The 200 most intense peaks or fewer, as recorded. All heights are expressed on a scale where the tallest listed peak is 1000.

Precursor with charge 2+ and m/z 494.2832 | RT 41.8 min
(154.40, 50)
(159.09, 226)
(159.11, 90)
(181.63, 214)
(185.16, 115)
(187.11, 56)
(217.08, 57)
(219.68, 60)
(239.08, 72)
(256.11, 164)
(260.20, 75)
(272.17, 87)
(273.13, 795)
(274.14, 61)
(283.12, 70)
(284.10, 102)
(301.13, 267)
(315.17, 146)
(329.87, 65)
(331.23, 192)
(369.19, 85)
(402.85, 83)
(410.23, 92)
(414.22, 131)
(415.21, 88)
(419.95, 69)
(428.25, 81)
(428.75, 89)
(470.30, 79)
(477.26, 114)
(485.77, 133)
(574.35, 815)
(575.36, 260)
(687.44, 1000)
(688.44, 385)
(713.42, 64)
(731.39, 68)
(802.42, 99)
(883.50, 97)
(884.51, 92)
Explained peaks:
260.20	y_2 +LK
331.23	y_3 +A
574.35	y_6 +GSV
687.44	y_7 +L
301.13	b_2 +NW
414.22	b_3 +L
428.75	y_8-NH3(2+)
283.12	b_2-H2O
284.10	b_2-NH3
273.13	a_2
485.77	prec-NH3(2+)
159.11	SV-CO internal
187.11	SV internal
315.17	GSVA internal
159.09	immonium W
274.14	a_2 M+1
575.36	y_6 M+1
688.44	y_7 M+1
Proposed peptide: NWLGSVALK
Estimated confidence: 0.95
Chemical formula: C46H74N12O12
Calculated mass: 986.5549 Da
Share of listed intensity explained: 71%
Cleavages seen: 4 of 8
Protein match: Mannan polymerase II complex ANP1 subunit (ANP1, P32629)
Location: 186-194

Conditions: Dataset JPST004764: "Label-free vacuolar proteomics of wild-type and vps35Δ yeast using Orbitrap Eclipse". The sample derives from Saccharomyces cerevisiae. Recorded for this sample: strain: BY4741; material: isolated vacuoles; genotype: vps35 deletion; time: stationary phase. Digested with trypsin. Measured on Orbitrap Eclipse (HCD).